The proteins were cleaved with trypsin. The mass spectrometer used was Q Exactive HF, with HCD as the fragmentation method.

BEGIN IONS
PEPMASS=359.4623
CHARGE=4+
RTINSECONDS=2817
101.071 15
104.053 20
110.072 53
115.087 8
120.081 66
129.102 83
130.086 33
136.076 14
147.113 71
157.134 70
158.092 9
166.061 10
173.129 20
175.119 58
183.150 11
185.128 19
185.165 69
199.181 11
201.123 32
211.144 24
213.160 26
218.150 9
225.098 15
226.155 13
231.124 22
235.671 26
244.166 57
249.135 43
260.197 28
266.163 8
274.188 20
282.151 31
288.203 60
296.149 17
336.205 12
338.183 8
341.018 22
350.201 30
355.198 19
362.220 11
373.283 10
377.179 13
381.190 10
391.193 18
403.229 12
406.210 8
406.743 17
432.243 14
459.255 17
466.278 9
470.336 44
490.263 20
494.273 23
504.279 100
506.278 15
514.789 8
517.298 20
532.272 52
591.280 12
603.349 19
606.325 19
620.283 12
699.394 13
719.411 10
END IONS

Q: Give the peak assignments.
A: [(147.11, "y1"), (244.17, "y2"), (459.26, "y4"), (606.33, "y5"), (719.41, "y6"), (266.16, "b2"), (129.10, "y1-H2O"), (130.09, "y1-NH3"), (226.16, "y2-H2O"), (249.14, "b2-NH3"), (362.22, "b3-NH3"), (699.39, "b6-NH3"), (350.20, "b6-NH3 2+"), (406.74, "b7-NH3 2+"), (338.18, "int(ISH)"), (101.07, "imm Q"), (110.07, "imm H"), (120.08, "imm F")]

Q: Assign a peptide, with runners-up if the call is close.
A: KHIISHLFSQPK
Est. probability: 0.99
Could also be: -

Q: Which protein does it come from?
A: Nuclear pore complex protein Nup160 (NUP160, Q12769), residues 833 to 844.

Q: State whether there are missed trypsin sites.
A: Yes, 1; the enzyme did not cut after K1.